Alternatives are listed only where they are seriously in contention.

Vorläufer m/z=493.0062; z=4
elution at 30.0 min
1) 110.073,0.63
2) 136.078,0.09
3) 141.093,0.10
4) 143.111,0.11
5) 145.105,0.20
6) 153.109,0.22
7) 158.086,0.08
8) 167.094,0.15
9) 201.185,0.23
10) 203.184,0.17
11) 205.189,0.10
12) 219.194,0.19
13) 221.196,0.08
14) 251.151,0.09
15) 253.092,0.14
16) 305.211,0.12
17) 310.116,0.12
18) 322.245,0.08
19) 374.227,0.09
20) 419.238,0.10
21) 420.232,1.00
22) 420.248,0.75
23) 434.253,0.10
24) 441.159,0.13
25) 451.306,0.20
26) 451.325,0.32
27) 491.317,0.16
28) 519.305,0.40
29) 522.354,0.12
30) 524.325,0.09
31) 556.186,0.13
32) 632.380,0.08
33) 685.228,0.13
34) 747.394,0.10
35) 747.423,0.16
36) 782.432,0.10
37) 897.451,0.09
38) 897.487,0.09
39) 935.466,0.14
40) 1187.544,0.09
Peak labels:
* 451.33 = y1 +K(itraq8)
* 522.35 = y2 +A
* 782.43 = y4 +EM
* 897.45 = y5 +D
* 420.23 = b1 +(itraq8)-D
* 519.31 = b2 +V
* 632.38 = b3 +L
* 747.42 = b4 +D
* 935.47 = b6 +MG
* 1187.54 = b8 +HD
* 491.32 = a2
* 253.09 = HD internal
* 110.07 = immonium H
* 305.21 = tag ion
Candidates: {"(itraq8)-DVLDMGHDEMAK(itraq8)": 0.99}
PTMs: an iTRAQ 8-plex tag on the N-terminus and an iTRAQ 8-plex tag on K12 | Error: +2.6 ppm | Share of listed intensity explained: 48% | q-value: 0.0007 | Order not shown by the fragments: M5-G6, E9-M10

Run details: The biological source of the sample is Felis catus. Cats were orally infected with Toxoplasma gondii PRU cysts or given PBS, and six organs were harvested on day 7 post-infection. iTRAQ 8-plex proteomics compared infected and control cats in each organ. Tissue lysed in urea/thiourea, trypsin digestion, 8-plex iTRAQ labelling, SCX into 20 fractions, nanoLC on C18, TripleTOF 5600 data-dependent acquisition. Experimental condition: time: 7 days post-infection. Cleavage enzyme: trypsin. Acquired on TripleTOF 5600.